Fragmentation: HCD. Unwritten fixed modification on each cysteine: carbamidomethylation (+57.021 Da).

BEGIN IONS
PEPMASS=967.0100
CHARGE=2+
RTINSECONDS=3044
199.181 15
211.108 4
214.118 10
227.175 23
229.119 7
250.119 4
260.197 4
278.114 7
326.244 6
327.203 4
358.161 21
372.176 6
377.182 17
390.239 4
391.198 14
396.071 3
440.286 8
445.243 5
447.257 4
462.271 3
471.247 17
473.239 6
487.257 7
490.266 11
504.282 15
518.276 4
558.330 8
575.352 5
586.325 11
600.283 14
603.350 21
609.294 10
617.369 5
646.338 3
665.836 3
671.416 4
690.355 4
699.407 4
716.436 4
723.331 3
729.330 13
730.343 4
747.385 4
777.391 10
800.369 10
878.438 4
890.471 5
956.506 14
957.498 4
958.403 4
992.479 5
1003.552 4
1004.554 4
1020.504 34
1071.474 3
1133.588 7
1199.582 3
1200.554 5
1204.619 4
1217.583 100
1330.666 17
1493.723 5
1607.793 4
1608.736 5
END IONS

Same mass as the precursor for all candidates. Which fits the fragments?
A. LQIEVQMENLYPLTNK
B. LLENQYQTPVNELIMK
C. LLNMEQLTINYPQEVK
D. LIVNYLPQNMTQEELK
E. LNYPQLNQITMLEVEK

D, peptide LIVNYLPQNMTQEELK. Matched ions (b and y): 0 for A, 1 for B, 1 for C, 17 for D and 2 for E.

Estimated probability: 0.99
Interpreted peaks: y2+ = 260.197 | y4+ = 518.276 | y5+ = 646.338 | y6+ = 747.385 | y7+ = 878.438 | y8+ = 992.479 | y10+ = 1217.583 | y10++ = 609.294 | y11+ = 1330.666 | y11++ = 665.836 | y12+ = 1493.723 | y13+ = 1607.793 | b2+ = 227.175 | b3+ = 326.244 | b4+ = 440.286 | b5+ = 603.350 | b6+ = 716.436 | y10-H2O+ = 1199.582 | y10-NH3+ = 1200.554 | y10-H2O++ = 600.283 | b5-NH3+ = 586.325 | b6-NH3+ = 699.407 | a2+ = 199.181 | a5+ = 575.352 | int(VN) = 214.118 | int(NY-CO) = 250.119 | int(NY) = 278.114 | int(IVN) = 327.203 | int(EEL) = 372.176 | int(VNY) = 377.182 | int(NYL) = 391.198 | int(IVNY) = 490.266